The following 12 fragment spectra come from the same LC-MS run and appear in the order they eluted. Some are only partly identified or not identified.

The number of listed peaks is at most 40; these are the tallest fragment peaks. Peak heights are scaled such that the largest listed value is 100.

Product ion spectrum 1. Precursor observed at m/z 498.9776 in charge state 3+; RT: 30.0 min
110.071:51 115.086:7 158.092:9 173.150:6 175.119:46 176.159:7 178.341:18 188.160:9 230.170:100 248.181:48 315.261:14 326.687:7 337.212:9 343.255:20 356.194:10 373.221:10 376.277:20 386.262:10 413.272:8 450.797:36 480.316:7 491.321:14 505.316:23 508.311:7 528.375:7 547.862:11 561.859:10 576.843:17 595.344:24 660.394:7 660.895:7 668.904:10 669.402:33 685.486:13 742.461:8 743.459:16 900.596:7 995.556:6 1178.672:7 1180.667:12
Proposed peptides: {"[TMT6plex]-LHN[Deamidated]GK[TMT6plex]LPTR": "99%"}
Calculated mass: 1493.9084 Da
Error: +1.7 ppm
Backbone bonds with an ion: 7 of 8
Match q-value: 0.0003
Protein match: Basement membrane-specific heparan sulfate proteoglycan core protein (HSPG2, P98160)
Fragment ions:
y1	175.119
y3	373.221
y6	900.596
y6 2+	450.797
y7 2+	508.311
y8 2+	576.843
b1	343.255
b2	480.316
b3	595.344
b4 2+	326.687
b5 2+	505.316
b6 2+	561.859
y1-NH3	158.092
y3-NH3	356.194
a1	315.261
int. GK[TMT6plex]L	528.375
immonium H	110.071
whole tag	230.170

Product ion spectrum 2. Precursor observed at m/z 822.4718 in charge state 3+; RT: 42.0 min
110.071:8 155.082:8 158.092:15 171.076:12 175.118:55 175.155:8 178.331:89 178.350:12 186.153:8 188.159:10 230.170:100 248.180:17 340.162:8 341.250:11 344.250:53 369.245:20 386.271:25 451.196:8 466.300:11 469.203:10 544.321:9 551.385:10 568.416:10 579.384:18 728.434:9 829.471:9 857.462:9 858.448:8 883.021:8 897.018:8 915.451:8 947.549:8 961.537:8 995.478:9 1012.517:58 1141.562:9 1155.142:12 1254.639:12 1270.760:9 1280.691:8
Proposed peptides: {"[TMT6plex]-RPIPC[Carbamidomethyl]K[TMT6plex]LEPGGGAEAQAVR with an M+1 precursor": "90%"}
Calculated mass: 2463.3786 Da
Backbone bonds with an ion: 8 of 18
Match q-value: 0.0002
Protein match: Filamin-C (FLNC, Q14315)
Fragment ions:
y1	175.118
y5	544.321
y9	858.448
y10	915.451
y11	1012.517
y12	1141.562
y13	1254.639
b1	386.271
y1-NH3	158.092
y11-NH3	995.478
b2-NH3	466.300
b3-NH3	579.384
a3	568.416
int. PGGGA	340.162
int. PGGGAE	469.203
int. IPC[Carbamidomethyl]K[TMT6plex]	728.434
whole tag	230.170

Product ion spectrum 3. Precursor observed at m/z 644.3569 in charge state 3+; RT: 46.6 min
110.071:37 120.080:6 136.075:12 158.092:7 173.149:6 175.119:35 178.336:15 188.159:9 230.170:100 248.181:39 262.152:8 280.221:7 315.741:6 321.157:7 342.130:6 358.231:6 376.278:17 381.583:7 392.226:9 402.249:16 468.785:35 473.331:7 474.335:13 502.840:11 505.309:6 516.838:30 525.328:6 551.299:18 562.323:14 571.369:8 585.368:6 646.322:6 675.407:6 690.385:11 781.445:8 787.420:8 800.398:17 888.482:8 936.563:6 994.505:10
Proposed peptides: {"[TMT6plex]-K[TMT6plex]AYDLQSDNVYR with an M+1 precursor": "50%"}
Fragment ions:
y1	175.119
y4	551.299
y8	994.505
b4	936.563
b4 2+	468.785
b5 2+	525.328
b8 2+	690.385
y1-NH3	158.092
y2-NH3	321.157
immonium Y	136.075
whole tag	230.170

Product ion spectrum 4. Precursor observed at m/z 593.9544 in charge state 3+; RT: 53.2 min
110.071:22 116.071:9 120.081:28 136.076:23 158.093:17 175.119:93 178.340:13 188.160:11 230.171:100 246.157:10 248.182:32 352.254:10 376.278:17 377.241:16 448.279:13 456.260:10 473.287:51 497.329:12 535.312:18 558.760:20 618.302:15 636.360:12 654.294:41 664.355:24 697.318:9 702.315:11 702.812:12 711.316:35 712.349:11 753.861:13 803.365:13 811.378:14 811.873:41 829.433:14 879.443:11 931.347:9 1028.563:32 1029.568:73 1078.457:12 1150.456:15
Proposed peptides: {"[TMT6plex]-FASEASGYQDNIAR + a sodium ion in place of a proton (+21.982 Da) (site open)": "90%"}
Protein match: Desmin (DES, P17661)
Fragment ions:
y1	175.119
y2	246.157
y4	473.287
y10 2+	558.760
y13 2+	702.315
b1	377.241
b2	448.279
b3	535.312
b4	664.355
b7	879.443
y1-NH3	158.093
y4-NH3	456.260
a4	636.360
immonium F	120.081
immonium Y	136.076
whole tag	230.171
y13 2+ isotope	702.812

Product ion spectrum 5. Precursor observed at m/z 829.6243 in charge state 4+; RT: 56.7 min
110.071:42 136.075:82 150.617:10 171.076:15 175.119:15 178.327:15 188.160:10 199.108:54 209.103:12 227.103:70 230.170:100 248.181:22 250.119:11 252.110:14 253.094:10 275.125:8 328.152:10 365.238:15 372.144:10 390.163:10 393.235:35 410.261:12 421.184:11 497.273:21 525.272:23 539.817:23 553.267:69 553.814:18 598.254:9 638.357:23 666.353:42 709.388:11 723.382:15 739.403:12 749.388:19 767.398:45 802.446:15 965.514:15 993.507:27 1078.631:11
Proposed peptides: {"[TMT6plex]-YC[Carbamidomethyl]LTPEYPELGEPAHN[Deamidated]HHAHNYYNSA with an M+1 precursor": "20%", "[TMT6plex]-YC[Carbamidomethyl]LTPEYPELGEPAHNHHAHN[Deamidated]YYNSA with an M+1 precursor": "20%", "[TMT6plex]-YC[Carbamidomethyl]LTPEYPELGEPAHNHHAHNYYN[Deamidated]SA with an M+1 precursor": "15%"}
Fragment ions (best match):
b1	393.235
b2	553.267
b3	666.353
b4	767.398
b6	993.507
y10-H2O 2+	598.254
b4-H2O	749.388
a1	365.238
a2	525.272
a3	638.357
a4	739.403
int. TP	199.108
int. AH	209.103
int. PE	227.103
int. HN	252.110
int. HN[Deamidated]	253.094
int. HH	275.125
int. TPE	328.152
int. PAHN[Deamidated]	421.184
immonium H	110.071
immonium Y	136.075
whole tag	230.170

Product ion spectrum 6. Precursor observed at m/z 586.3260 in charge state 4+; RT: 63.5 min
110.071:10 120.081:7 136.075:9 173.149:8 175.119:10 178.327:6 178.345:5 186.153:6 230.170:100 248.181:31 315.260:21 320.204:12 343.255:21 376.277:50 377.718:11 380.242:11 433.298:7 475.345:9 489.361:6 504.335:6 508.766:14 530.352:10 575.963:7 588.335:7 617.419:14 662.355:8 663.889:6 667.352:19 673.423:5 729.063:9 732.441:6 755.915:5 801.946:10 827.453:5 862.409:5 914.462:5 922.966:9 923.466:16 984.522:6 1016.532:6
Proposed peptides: {"[TMT6plex]-IPEGEK[TMT6plex]VDFDDIQK[TMT6plex] + a sodium ion in place of a proton (+21.982 Da) (site open)": "40%"}
Fragment ions:
y1	376.277
y2	504.335
y3	617.419
y4 2+	377.718
y6	1016.532
y6 2+	508.766
y13 3+	667.352
b1	343.255
b8 2+	663.889
a1	315.260
immonium F	120.081
whole tag	230.170

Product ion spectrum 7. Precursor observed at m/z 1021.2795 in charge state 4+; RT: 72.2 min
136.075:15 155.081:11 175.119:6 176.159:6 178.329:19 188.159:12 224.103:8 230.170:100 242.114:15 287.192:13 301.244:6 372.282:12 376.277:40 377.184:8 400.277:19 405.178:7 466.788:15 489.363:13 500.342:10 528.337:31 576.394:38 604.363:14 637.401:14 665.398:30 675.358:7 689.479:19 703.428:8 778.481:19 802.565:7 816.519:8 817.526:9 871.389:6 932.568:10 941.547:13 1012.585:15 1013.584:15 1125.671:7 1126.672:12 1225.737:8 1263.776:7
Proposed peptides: {"[TMT6plex]-VK[TMT6plex]MDC[Carbamidomethyl]QEC[Carbamidomethyl]PEGYRVTYTPMAPGSYLISIK[TMT6plex] with an M+1 precursor": "90%"}
Calculated mass: 4080.0801 Da
Backbone bonds with an ion: 7 of 28
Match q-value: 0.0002
Protein match: Filamin-A (FLNA, P21333)
Fragment ions:
y1	376.277
y2	489.363
y3	576.394
y4	689.479
y5	802.565
b4	932.568
b4 2+	466.788
b7 2+	675.358
a1	301.244
int. PGS-H2O	224.103
int. PGS	242.114
int. PGSY	405.178
immonium Y	136.075
whole tag	230.170

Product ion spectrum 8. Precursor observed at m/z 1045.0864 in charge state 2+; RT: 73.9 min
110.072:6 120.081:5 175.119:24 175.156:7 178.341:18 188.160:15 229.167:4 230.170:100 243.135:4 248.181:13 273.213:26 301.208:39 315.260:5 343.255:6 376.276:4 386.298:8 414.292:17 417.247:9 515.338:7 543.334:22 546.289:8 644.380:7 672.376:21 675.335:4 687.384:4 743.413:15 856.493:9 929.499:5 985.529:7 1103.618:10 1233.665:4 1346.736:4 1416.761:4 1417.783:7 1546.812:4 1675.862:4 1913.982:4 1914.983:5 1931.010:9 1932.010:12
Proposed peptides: {"[TMT6plex]-ALEEALEAK[TMT6plex]EELER with an M+1 precursor": "99%"}
Calculated mass: 2087.1516 Da
Backbone bonds with an ion: 11 of 13
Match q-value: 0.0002
Protein match: Myosin-11 (MYH11, P35749)
Fragment ions:
y1	175.119
y3	417.247
y4	546.289
y5	675.335
y7	1103.618
b1	301.208
b2	414.292
b3	543.334
b4	672.376
b5	743.413
b6	856.493
a1	273.213
a2	386.298
a3	515.338
a4	644.380
int. LE	243.135
int. EAK[TMT6plex]E	687.384
whole tag	230.170

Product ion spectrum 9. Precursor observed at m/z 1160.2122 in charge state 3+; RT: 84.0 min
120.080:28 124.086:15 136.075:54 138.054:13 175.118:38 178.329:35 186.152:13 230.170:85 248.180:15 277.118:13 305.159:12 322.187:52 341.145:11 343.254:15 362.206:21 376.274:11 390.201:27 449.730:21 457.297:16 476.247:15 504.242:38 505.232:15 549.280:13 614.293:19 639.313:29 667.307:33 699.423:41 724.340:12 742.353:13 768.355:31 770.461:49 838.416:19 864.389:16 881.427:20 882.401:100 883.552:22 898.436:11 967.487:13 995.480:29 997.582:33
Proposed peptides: {"[TMT6plex]-C[Carbamidomethyl]NYTNIQETYFEVTELTEDQRYEFR with an M+1 precursor": "90%"}
Calculated mass: 3476.6034 Da
Backbone bonds with an ion: 10 of 24
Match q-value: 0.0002
Protein match: Titin (TTN, Q8WZ42)
Fragment ions:
y1	175.118
y2	322.187
y4	614.293
y6 2+	449.730
b1	390.201
b2	504.242
b3	667.307
b4	768.355
b5	882.401
b6	995.480
y2-NH3	305.159
y6-NH3	881.427
b5-H2O	864.389
a1	362.206
a2	476.247
a3	639.313
a6	967.487
int. FE	277.118
immonium F	120.080
immonium Y	136.075
whole tag	230.170

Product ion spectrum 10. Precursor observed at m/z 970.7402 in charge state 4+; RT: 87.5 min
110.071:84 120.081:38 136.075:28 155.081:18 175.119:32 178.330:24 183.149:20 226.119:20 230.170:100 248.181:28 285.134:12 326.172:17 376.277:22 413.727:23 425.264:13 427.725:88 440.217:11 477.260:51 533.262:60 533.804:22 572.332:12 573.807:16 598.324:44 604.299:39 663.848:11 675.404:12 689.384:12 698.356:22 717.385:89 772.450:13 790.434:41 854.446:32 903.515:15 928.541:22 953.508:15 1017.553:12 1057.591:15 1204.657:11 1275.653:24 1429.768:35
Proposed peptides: {"[TMT6plex]-GMN[Deamidated]ALHVLEMSANPLDNNGIEPGAFEGVTVFHIR": "85%"}
Calculated mass: 3878.9287 Da
Error: +0.8 ppm
Backbone bonds with an ion: 16 of 33
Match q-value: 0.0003
Protein match: Asporin (ASPN, Q9BXN1)
Fragment ions:
y1	175.119
y3	425.264
y4	572.332
y6	772.450
y8	928.541
y9	1057.591
y10	1204.657
y13	1429.768
b3	533.262
b4	604.299
b5	717.385
b6	854.446
b6 2+	427.725
b7	953.508
b7 2+	477.260
b8 2+	533.804
b9 2+	598.324
b10 2+	663.848
b11-H2O 2+	698.356
int. PG	155.081
int. PGA	226.119
int. FH	285.134
int. PLD	326.172
int. NPLD	440.217
immonium H	110.071
immonium F	120.081
whole tag	230.170

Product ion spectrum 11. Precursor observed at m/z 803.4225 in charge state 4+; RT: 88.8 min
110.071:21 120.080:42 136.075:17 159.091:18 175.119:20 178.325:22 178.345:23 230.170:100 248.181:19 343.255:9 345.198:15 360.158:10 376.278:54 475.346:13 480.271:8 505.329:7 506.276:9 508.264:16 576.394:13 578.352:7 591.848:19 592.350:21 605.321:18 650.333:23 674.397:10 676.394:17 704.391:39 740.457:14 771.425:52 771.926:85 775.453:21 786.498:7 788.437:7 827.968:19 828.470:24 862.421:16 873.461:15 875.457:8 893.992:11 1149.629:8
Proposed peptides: {"[TMT6plex]-YFK[TMT6plex]PGMPFDLMVFVTNPDGSPAYR with an M+3 precursor": "85%"}
Calculated mass: 3206.6339 Da
Backbone bonds with an ion: 7 of 23
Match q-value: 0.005
Protein match: Complement C3 (C3, P01024)
Fragment ions:
y1	175.119
y4	506.276
y6	650.333
y8	862.421
b6 2+	591.848
b9 2+	771.425
b10 2+	827.968
int. PFD	360.158
immonium F	120.080
immonium Y	136.075
b6 2+ isotope	592.350
b9 2+ isotope	771.926
b10 2+ isotope	828.470

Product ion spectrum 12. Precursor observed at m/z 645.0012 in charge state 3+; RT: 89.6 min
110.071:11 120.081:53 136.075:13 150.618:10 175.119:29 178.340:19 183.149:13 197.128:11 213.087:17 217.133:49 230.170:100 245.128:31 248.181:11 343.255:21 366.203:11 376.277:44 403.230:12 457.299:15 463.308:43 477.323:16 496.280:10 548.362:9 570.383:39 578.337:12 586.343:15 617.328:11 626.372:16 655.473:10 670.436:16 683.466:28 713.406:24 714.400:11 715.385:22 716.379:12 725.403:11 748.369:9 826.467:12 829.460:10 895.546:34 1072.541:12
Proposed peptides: {"[TMT6plex]-LQN[Deamidated]EIEDLMVDVER": "90%", "[TMT6plex]-LQ[Deamidated]NEIEDLMVDVER": "5%"}
The site of the modification is ambiguous.
Calculated mass: 1931.9713 Da
Error: +5.4 ppm
Backbone bonds with an ion: 8 of 13
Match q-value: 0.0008
Fragment ions (best match):
y1	175.119
y3	403.230
y5	617.328
y6	748.369
b1	343.255
b3	586.343
b4	715.385
b7	1072.541
whole tag	230.170

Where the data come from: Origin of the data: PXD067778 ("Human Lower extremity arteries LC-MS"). The sample was sourced from Homo sapiens. The sample: material: lower extremity artery. The proteins underwent trypsin digestion. Measured on TripleTOF 5600 (HCD).